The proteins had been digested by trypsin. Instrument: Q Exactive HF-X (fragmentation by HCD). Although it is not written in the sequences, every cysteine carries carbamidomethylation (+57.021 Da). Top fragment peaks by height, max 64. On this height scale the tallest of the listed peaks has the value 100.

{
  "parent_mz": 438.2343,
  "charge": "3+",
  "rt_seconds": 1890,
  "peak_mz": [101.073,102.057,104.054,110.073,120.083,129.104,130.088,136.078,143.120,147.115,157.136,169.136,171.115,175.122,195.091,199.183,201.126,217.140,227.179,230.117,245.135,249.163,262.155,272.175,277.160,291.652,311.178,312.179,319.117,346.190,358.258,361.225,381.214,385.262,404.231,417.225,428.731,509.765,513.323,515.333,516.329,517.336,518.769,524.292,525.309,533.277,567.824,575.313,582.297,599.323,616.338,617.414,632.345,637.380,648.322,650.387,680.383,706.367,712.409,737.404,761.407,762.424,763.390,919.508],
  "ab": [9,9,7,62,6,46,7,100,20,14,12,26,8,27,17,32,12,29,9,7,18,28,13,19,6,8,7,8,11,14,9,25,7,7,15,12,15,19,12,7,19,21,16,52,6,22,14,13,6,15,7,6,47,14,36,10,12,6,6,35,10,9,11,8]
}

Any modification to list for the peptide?
No, none to report.

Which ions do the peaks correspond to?
175.122 [y1] | 272.175 [y2] | 385.262 [y3] | 513.323 [y4] | 650.387 [y5] | 518.769 [y8 2+] | 575.313 [y9 2+] | 277.160 [b2] | 381.214 [y6-NH3 2+] | 509.765 [y8-H2O 2+] | 249.163 [a2] | 101.073 [Q immonium] | 102.057 [E immonium] | 110.073 [H immonium] | 136.078 [Y immonium]

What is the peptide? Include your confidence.
YLEEQHQIPR - 0.99

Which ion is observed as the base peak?
The peak at m/z 136.078 belongs to Y immonium, i.e. the immonium ion of tyrosine.

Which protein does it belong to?
Dephospho-CoA kinase (CNY62_04655, A0A1D2K9G4, Brochothrix thermosphacta), residues 20 to 29; number of other genes with the same peptide: 1.

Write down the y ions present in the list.
y1, y2, y3, y4, y5, y8 and y9.